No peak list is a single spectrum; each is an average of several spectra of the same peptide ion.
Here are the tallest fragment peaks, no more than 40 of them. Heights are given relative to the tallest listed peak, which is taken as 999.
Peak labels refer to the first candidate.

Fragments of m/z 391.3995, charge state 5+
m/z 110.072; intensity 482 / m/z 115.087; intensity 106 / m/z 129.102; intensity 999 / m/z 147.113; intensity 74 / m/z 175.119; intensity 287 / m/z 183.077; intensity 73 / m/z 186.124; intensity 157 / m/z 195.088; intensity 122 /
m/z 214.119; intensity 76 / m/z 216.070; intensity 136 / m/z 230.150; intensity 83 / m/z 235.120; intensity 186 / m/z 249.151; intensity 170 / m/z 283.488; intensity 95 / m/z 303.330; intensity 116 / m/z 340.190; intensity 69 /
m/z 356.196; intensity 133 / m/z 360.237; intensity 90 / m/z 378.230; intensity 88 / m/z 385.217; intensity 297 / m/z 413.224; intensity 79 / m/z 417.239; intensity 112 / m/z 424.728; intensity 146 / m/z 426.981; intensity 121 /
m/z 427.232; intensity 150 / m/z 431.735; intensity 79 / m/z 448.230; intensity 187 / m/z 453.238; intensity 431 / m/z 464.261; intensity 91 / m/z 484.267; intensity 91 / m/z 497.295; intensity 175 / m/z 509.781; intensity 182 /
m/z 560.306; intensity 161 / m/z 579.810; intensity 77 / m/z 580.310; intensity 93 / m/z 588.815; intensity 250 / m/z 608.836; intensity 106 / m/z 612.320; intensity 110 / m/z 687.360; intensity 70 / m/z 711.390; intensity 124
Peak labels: 110.07 [Imm-H], 175.12 [y1], 183.08 [b2-NH3], 413.22 [y3], 484.27 [y4], 560.31 [y11^2], 580.31 [y5-NH3], 608.84 [y12^2]
Possible peptides:
1. AQAAEEHPLHGGTGIAHTR: fairly high, 85%
2. something unlisted: very low, 15%
Mods: none
Formula: C82H129N29O27
Monoisotopic mass: 1951.9613 Da
Protein: Glutamine--fructose-6-phosphate aminotransferase [isomerizing] (glmS, P17169)
Protein's organism: Escherichia coli
Stretches of unproven order: A1-H7, L9-I15, H17-T18

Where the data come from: Taxon: Escherichia coli. Peptides were fragmented with HCD.